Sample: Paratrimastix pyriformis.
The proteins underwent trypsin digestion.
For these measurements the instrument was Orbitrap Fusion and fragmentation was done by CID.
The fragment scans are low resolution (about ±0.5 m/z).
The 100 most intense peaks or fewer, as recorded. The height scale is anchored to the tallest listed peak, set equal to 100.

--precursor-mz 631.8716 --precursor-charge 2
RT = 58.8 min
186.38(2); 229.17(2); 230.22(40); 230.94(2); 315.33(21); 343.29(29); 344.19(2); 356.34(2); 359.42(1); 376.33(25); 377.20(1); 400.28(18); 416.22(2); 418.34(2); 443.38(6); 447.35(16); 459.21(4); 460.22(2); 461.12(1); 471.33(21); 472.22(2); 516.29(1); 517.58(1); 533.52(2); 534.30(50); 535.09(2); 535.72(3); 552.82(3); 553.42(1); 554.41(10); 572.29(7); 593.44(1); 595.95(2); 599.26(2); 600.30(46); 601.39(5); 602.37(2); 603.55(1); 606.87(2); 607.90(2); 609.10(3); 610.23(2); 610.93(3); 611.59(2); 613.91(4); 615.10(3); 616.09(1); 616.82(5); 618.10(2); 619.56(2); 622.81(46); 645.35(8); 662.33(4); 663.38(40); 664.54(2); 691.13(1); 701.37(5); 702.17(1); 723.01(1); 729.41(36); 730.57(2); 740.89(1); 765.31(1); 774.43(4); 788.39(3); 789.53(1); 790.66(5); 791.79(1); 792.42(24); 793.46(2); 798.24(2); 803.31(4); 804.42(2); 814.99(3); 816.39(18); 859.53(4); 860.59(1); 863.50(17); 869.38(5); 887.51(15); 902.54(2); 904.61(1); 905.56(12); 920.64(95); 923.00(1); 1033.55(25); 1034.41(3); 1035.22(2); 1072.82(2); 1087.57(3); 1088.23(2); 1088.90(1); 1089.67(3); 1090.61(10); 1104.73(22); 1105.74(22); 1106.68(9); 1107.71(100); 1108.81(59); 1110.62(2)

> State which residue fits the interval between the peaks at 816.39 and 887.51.
A gap of 71.12 fits alanine (A), residue mass 71.04.

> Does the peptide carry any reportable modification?
Yep: a TMT 6/10/11-plex tag on the N-terminus and a TMT 6/10/11-plex tag on K8.

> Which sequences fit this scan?
1. [+229.1629]-LGAEESAK[+229.1629], 0.99

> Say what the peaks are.
315.33: a1
343.29: b1
376.33: y1
377.20: y1 13C
400.28: b2
443.38: a3
447.35: y2
471.33: b3
472.22: b3 13C
534.30: y3
600.30: b4
601.39: b4 13C
622.81: precursor-H2O^2+
645.35: y4-H2O
663.38: y4
664.54: y4 13C
701.37: a5
729.41: b5
730.57: b5 13C
774.43: y5-H2O
792.42: y5
793.46: y5 13C
816.39: b6
859.53: a7
863.50: y6
869.38: b7-H2O
887.51: b7
920.64: y7

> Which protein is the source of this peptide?
DNA-directed RNA polymerases I and III subunit RPAC1 (PAPYR_4274, A0ABQ8UMP2), residues 294 to 301.

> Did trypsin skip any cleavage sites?
No, none.

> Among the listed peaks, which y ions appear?
y1, y2, y3, y4, y5, y6 and y7.